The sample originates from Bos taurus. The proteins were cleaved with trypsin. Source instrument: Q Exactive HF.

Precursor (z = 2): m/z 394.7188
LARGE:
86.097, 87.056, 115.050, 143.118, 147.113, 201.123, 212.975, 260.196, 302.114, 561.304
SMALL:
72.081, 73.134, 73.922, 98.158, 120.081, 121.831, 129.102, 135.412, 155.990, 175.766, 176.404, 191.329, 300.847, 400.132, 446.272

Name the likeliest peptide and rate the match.
GGLDWLK
Certainty: near certain, 99%
Alternative assignments: -

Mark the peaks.
86.10 immonium L/I, 87.06 a2, 115.05 b2, 129.10 y1-18, 147.11 y1, 260.20 y2, 302.11 int DW, 446.27 y3, 561.30 y4

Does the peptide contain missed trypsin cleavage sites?
Zero.

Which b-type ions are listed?
b2.